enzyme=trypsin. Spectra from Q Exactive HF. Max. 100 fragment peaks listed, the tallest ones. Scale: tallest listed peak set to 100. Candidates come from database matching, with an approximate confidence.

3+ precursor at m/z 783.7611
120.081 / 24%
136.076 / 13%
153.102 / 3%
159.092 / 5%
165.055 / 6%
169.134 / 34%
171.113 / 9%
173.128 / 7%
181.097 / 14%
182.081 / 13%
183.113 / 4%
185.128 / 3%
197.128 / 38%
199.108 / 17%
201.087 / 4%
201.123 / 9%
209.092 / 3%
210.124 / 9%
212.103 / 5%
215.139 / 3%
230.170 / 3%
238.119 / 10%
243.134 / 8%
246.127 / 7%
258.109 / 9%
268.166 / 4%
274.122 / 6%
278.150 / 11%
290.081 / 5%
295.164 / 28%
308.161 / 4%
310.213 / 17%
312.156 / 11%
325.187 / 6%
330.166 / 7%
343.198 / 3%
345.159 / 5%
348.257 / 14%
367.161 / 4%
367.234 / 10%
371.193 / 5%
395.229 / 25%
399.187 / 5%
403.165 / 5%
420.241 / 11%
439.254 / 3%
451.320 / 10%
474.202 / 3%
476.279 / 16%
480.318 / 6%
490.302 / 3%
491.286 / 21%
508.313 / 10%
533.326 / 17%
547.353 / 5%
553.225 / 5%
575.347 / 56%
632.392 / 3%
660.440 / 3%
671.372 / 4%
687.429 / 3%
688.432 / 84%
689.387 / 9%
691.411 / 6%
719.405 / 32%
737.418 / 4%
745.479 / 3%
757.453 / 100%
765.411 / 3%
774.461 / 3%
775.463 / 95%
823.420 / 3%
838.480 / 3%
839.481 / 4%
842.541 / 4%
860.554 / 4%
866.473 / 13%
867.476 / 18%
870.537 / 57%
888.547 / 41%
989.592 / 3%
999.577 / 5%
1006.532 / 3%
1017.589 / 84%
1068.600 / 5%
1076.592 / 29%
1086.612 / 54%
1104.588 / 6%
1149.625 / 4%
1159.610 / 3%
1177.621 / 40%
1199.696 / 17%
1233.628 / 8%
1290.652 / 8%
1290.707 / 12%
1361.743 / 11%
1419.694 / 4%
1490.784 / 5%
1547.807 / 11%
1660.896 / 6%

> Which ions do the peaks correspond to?
182.081: y1
295.164: y2
491.286: y4
689.387: y6
476.279: b2
575.347: b3
688.432: b4
775.463: b5
888.547: b6
1017.589: b7
1177.621: b8
1290.707: b9
1361.743: b10
1490.784: b11
1547.807: b12
1660.896: b13
671.372: y6-H2O
757.453: b5-H2O
870.537: b6-H2O
999.577: b7-H2O
1159.610: b8-H2O
547.353: a3
660.440: a4
860.554: a6
989.592: a7
1149.625: a8
169.134: internal PV-CO
171.113: internal GL
173.128: internal LS-CO
181.097: internal PT-H2O
183.113: internal LS-H2O
185.128: internal IA
197.128: internal PV
199.108: internal PT
201.087: internal AE
201.123: internal LS
215.139: internal LE-CO
243.134: internal LE
246.127: internal C[Carbamidomethyl]I-CO
258.109: internal AEG
268.166: internal GLP
274.122: internal C[Carbamidomethyl]I
290.081: internal EC[Carbamidomethyl]
310.213: internal PVI
312.156: internal SLE-H2O
330.166: internal SLE
345.159: internal C[Carbamidomethyl]IA
371.193: internal IAEG
395.229: internal PTPV
403.165: internal LEC[Carbamidomethyl]
474.202: internal EC[Carbamidomethyl]IA
508.313: internal PTPVI
136.076: immonium Y

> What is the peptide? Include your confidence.
1) [TMTpro]-GNVLSLEC[Carbamidomethyl]IAEGLPTPVIY: 99%

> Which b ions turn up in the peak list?
b2, b3, b4, b5, b6, b7, b8, b9, b10, b11, b12 and b13.